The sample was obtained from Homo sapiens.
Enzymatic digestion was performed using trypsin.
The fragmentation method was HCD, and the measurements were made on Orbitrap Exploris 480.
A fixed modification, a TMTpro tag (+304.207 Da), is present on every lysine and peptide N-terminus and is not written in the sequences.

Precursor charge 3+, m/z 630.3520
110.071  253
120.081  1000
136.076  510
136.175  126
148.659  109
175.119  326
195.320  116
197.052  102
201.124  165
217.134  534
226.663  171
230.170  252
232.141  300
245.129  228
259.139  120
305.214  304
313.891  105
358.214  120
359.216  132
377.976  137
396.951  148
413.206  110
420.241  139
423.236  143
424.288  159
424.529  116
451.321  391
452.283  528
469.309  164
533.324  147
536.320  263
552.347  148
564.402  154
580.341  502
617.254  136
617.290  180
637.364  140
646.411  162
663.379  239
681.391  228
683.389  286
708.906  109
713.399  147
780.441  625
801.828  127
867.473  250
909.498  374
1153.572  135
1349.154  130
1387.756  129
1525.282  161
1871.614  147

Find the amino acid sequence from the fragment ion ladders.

The neutral mass calculated from the precursor m/z 630.3520 and charge 3+ is 1888.034 Da.

The y ladder begins at 19.018 (water plus a proton) and is read from the C-terminus:
y1 175.119: +156.101 = R
y3 423.236: +248.117 = a gap that could be F + T
y4 536.320: +113.084 = L/I
y5 683.389: +147.069 = F
y6 780.441: +97.052 = P
y7 867.473: +87.032 = S
What remains between the final y ion and the whole peptide (MH+)? 1021.57 = a gap, left open

b ladder as read from the N-terminus, with a proton (1.007) as the base:
b1 452.283: +451.276 = F with the terminal +304.21
b2 580.341: +128.058 = Q
b3 681.391: +101.050 = T
b5 909.498: +228.107 = a gap that could be D + L/I, or E + V, or M + P

Joining the ladders at b 909.498 and y 867.473: 113.08 = L/I

What the steps support is FQT{228.107}LSPFL{248.117}R; they leave the rest open. Mass does not tell L from I, so L stands for either.

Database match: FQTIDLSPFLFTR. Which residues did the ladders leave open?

228.107 Da is ID, whose residues add up to 228.111.
248.117 Da is FT, whose residues add up to 248.116.
Calculated mass 1888.042 Da; observed 1888.034 Da.

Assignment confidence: almost certain
Annotation:
- immonium F, 120.08
- y1, 175.12
- internal LS, 201.12
- internal PF-CO, 217.13
- internal PF, 245.13
- y2-NH3, 259.14
- tag ion, 305.21
- internal PFL, 358.21
- internal DLSP, 413.21
- y3, 423.24
- a1, 424.29
- b1, 452.28
- y4, 536.32
- a2, 552.35
- b2, 580.34
- b3-H2O, 663.38
- b3, 681.39
- y5, 683.39
- y6, 780.44
- y7, 867.47
- b5, 909.50